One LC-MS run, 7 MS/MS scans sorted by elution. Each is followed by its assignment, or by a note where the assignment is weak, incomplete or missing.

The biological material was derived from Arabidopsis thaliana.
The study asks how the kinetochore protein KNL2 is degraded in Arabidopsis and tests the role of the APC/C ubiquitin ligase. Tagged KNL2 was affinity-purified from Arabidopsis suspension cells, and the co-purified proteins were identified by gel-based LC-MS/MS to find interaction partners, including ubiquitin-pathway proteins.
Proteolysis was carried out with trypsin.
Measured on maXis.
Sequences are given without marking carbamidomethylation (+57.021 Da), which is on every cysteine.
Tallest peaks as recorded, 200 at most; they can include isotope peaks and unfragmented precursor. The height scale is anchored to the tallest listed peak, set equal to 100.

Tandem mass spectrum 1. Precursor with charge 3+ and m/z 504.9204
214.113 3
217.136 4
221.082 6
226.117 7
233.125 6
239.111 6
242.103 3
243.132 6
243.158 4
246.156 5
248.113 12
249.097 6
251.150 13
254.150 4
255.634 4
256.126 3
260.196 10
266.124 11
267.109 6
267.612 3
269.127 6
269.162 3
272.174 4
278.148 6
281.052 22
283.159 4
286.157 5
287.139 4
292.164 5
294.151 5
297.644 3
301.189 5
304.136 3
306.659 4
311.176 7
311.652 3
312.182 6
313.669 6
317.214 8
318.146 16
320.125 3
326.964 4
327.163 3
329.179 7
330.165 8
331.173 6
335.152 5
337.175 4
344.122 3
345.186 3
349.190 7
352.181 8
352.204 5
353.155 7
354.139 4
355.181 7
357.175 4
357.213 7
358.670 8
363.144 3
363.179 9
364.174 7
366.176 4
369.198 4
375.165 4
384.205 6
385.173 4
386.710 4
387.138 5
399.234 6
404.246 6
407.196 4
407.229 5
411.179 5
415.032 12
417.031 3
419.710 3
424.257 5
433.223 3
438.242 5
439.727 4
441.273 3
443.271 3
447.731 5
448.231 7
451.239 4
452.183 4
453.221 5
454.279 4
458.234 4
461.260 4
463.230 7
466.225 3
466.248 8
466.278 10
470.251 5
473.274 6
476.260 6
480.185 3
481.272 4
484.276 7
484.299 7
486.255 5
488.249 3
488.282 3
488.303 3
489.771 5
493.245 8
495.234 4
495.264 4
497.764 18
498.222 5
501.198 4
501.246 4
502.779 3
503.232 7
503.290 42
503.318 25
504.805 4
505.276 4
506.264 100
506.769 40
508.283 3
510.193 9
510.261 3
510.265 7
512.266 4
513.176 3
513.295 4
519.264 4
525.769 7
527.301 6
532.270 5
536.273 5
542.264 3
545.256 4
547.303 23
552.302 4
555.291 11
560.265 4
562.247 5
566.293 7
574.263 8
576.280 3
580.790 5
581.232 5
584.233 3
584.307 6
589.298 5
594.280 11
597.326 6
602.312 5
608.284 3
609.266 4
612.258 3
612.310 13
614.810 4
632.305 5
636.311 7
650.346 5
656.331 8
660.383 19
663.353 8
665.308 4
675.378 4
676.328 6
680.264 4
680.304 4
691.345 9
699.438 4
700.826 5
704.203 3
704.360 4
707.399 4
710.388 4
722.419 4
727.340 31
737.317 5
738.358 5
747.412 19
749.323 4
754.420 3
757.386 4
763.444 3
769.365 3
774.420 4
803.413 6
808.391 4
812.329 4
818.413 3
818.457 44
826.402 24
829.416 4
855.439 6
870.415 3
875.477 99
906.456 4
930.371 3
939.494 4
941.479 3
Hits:
- M[Oxidation]AVQQLVDEHQAK, probability 90%
Marked peaks: 254.150 (b3-CH4SO) | 306.659 (y5(2+)) | 318.146 (b3) | 329.179 (y3-NH3) | 364.174 (y6(2+)) | 466.248 (y4-NH3) | 470.251 (y8(2+)) | 510.265 (b5-CH4SO) | 525.769 (y9-NH3(2+)) | 574.263 (b5) | 589.298 (y10-H2O(2+)) | 612.310 (y5) | 722.419 (b7-CH4SO) | 727.340 (y6) | 808.391 (y7-H2O) | 826.402 (y7) | 939.494 (y8)

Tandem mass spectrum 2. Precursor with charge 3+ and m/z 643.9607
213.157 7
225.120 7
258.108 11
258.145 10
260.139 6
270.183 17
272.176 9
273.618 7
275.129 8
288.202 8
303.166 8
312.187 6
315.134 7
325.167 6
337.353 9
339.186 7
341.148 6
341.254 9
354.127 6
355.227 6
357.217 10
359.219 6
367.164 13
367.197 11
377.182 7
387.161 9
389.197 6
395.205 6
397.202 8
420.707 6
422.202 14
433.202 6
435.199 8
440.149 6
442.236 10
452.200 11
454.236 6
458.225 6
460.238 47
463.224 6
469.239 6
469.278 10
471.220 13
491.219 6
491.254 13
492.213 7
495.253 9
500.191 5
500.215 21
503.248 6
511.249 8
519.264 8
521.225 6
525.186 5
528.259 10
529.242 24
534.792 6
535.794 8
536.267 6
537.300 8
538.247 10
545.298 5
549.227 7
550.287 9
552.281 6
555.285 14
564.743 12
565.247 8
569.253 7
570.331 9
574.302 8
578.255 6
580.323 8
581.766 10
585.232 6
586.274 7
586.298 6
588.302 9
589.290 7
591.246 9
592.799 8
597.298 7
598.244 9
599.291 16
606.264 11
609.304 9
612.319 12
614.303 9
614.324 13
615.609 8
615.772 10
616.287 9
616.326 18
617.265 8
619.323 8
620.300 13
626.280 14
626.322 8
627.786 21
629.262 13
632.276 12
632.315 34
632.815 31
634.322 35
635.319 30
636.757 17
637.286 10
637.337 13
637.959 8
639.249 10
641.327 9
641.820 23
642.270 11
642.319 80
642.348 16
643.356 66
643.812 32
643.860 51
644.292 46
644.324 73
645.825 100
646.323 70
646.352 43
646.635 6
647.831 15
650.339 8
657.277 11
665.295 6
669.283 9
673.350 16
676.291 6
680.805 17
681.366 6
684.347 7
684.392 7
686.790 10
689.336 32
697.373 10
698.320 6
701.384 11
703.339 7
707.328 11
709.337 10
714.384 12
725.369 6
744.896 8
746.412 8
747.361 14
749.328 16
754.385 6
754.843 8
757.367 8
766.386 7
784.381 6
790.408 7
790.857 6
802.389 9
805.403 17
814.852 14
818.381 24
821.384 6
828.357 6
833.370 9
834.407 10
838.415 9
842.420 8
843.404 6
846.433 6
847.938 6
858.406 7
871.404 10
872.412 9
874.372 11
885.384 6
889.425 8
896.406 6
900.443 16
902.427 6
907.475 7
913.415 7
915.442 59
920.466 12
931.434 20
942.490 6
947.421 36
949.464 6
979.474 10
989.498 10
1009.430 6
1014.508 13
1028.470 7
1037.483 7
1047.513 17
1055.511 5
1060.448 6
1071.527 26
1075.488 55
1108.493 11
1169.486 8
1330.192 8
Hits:
- STLMHHYEEEGGVPSEK, probability 99%
Marked peaks: 258.145 (y2-H2O) | 433.202 (b4) | 442.236 (y4-H2O) | 460.238 (y4) | 491.219 (b8-H2O(2+)) | 500.215 (b8(2+)) | 564.743 (b9(2+)) | 565.247 (b9(2+) isotope) | 599.291 (y6-NH3) | 616.326 (y6) | 629.262 (b10(2+)) | 637.959 (prec-H2O(3+)) | 673.350 (y7) | 680.805 (y12(2+)) | 707.328 (b6) | 749.328 (y13(2+)) | 784.381 (y8-H2O) | 802.389 (y8) | 814.852 (y14(2+)) | 871.404 (y15(2+)) | 913.415 (y9-H2O) | 931.434 (y9)

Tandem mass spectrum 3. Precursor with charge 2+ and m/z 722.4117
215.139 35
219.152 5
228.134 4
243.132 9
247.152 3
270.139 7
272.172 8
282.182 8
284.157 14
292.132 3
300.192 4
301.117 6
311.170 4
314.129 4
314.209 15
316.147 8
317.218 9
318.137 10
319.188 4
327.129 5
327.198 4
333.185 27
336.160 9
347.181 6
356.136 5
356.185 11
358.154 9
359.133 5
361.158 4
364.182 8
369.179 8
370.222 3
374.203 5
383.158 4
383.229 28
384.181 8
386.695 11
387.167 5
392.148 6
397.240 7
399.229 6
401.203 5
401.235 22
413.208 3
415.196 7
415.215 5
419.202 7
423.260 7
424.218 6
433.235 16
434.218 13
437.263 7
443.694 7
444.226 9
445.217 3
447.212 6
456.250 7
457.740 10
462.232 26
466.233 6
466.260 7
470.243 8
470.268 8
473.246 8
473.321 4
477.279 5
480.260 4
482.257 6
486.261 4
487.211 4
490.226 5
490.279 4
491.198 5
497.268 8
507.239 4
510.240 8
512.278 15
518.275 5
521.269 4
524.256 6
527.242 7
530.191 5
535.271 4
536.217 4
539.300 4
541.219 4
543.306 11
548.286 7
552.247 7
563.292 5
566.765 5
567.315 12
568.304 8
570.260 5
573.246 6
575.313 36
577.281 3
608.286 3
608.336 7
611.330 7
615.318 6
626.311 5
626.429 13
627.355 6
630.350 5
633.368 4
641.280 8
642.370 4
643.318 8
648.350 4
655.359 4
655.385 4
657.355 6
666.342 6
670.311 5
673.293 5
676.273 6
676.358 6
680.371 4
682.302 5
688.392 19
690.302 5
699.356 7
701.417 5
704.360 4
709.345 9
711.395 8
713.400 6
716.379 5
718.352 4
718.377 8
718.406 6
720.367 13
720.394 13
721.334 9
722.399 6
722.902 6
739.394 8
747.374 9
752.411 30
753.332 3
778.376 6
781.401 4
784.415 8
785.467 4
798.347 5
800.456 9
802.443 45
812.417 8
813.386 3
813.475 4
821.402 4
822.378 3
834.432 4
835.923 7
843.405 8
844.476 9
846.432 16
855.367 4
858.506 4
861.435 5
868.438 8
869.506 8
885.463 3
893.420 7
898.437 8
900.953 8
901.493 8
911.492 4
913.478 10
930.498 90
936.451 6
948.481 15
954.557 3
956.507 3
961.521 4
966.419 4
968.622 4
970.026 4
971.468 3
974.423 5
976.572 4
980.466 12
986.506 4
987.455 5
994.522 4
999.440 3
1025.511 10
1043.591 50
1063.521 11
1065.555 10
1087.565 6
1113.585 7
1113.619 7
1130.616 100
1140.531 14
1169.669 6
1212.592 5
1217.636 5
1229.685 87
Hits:
- TIVSIQNLIESAR, probability 99%
Marked peaks: 215.139 (b2) | 228.134 (int NL) | 243.132 (int IE) | 282.182 (int IVS-H2O) | 300.192 (int IVS) | 314.209 (b3) | 333.185 (y3) | 383.229 (b4-H2O) | 401.203 (int IESA) | 401.235 (b4) | 444.226 (y4-H2O) | 462.232 (y4) | 575.313 (y5) | 642.370 (b6) | 688.392 (y6) | 713.400 (prec-H2O(2+)) | 739.394 (b7-NH3) | 784.415 (y7-H2O) | 802.443 (y7) | 869.506 (b8) | 913.478 (y8-NH3) | 930.498 (y8) | 1043.591 (y9) | 1113.585 (y10-NH3) | 1130.616 (y10) | 1229.685 (y11)

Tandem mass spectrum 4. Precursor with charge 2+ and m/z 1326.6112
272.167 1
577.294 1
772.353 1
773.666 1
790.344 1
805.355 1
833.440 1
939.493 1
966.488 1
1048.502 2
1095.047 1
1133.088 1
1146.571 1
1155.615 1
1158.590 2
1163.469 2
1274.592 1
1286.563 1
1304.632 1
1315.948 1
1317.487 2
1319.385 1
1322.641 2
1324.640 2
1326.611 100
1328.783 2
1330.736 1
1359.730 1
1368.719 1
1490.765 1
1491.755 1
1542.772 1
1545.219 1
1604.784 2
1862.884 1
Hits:
- TAETSSNVEEDPFVVLEESESTPR, probability 90%
Marked peaks: 272.167 (y2) | 772.353 (b8-H2O) | 790.344 (b8) | 805.355 (y7) | 1146.571 (y10) | 1163.469 (b11) | 1326.611 (prec(2+)) | 1604.784 (y14) | 1862.884 (y16)

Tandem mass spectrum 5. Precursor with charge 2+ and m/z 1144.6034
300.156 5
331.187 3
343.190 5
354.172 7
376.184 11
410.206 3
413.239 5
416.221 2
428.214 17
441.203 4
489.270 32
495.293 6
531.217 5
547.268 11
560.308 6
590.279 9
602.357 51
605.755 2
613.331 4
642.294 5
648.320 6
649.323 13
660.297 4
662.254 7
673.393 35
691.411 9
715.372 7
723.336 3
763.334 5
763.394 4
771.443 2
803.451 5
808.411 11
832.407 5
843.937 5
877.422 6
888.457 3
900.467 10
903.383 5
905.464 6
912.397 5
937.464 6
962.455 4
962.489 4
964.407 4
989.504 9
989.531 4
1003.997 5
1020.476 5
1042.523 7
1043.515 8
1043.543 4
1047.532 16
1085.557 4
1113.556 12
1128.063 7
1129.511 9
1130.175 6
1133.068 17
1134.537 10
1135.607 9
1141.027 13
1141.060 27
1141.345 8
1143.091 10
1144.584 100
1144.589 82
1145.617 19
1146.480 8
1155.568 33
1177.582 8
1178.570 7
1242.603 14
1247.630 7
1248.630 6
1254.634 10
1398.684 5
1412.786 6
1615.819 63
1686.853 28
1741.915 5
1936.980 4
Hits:
- DFLLIAPQSASGVLLDTPESSK, probability 90%
Marked peaks: 376.184 (b3) | 489.270 (b4) | 547.268 (y5) | 602.357 (b5) | 648.320 (y6) | 673.393 (b6) | 763.334 (y7) | 808.411 (y16(2+)) | 843.937 (y17(2+)) | 900.467 (y18(2+)) | 989.504 (y9) | 1135.607 (prec-H2O(2+)) | 1412.786 (b14) | 1615.819 (y16) | 1686.853 (y17) | 1741.915 (b17)

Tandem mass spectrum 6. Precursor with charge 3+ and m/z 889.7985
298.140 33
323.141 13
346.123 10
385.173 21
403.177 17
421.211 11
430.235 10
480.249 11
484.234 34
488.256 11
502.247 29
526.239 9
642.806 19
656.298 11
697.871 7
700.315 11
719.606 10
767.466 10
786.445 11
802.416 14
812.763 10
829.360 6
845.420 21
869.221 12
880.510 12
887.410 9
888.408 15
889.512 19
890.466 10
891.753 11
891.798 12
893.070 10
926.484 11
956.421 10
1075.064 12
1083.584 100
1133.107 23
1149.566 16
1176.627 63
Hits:
- DTVSVSEEILSLLIHSVEDIAQNR, probability 90%
Marked peaks: 298.140 (b3-H2O) | 346.123 (int SEE) | 385.173 (b4-H2O) | 403.177 (b4) | 484.234 (b5-H2O) | 488.256 (y4) | 502.247 (b5) | 697.871 (y12(2+)) | 700.315 (b7-H2O) | 829.360 (b8-H2O) | 845.420 (y7) | 926.484 (y8-H2O) | 1075.064 (y19-NH3(2+)) | 1083.584 (y19(2+)) | 1133.107 (y20(2+)) | 1176.627 (y21(2+))

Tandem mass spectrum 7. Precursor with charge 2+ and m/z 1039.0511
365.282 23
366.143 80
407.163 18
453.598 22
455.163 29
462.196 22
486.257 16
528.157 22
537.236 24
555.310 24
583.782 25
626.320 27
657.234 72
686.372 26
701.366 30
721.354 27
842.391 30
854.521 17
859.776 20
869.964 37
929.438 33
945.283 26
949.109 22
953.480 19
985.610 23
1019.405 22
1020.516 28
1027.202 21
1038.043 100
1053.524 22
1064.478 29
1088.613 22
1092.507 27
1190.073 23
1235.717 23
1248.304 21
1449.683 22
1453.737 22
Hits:
- TAVLALGFVLYSDPEQTPR, probability 60%
- none of these, probability 40%
Marked peaks: 842.391 (y7) | 854.521 (b9-H2O) | 929.438 (y8) | 985.610 (b10) | 1092.507 (y9) | 1235.717 (b12)